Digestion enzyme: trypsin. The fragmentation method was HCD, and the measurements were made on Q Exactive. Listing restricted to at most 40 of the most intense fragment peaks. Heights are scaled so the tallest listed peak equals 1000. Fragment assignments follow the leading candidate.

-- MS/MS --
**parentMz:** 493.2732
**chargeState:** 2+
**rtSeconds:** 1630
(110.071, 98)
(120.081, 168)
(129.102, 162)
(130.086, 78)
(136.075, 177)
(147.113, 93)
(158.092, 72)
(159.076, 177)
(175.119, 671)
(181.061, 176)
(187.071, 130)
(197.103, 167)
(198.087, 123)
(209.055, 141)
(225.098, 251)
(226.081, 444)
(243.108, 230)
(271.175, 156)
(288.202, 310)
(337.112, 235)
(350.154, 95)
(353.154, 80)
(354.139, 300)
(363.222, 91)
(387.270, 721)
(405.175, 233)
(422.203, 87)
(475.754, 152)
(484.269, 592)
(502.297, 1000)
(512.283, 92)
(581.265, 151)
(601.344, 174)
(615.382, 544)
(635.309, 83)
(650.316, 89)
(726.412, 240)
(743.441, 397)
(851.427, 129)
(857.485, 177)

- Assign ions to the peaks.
  158.092 y1-NH3, 175.119 y1, 225.098 b2-H2O, 226.081 b2-NH3, 243.108 b2, 271.175 y2-NH3, 288.202 y2, 353.154 b3-H2O, 354.139 b3-NH3, 363.222 y6-H2O++, 387.270 y3, 484.269 precursor-H2O++, 502.297 y4, 581.265 b5-H2O, 615.382 y5, 726.412 y6-NH3, 743.441 y6, 857.485 y7

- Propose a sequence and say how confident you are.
  QNQLDVLR, 99%

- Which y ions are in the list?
  y1, y2, y3, y4, y5, y6 and y7.

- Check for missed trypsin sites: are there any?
  No missed sites.